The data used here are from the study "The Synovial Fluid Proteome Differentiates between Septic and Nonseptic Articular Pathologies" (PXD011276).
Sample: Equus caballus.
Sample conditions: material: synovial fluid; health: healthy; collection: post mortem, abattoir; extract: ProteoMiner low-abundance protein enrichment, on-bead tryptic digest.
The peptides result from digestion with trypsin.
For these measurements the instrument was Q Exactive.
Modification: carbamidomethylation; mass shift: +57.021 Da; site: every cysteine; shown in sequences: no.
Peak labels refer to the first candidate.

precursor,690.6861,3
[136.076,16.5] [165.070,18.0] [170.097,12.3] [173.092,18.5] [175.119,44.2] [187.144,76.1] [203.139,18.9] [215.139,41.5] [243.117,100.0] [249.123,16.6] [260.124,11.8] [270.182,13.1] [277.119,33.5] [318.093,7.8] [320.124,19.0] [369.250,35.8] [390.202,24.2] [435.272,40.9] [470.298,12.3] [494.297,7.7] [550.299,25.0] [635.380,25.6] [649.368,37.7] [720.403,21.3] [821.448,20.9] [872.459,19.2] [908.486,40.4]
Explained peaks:
  175.119 y1 +R
  435.272 y3 +LF
  550.299 y4 +D
  649.368 y5 +V
  720.403 y6 +A
  821.448 y7 +T
  908.486 y8 +S
  215.139 b2 +TL
  187.144 a2
  173.092 internal TA
  249.123 internal FE-CO
  260.124 internal STA
  277.119 internal FE
  318.093 internal DSD
  390.202 internal LFE
First choice: TLFELAADSDVSTAVDLFR (prob. 90%)
Mods: none
Monoisotopic mass: 2069.0317 Da
Share of listed intensity explained: 61%
Cleavages seen: 8 of 18
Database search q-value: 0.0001
From protein: Transforming growth factor-beta-induced protein ig-h3 (TGFBI, F6UMQ4)
Protein's organism: Equus caballus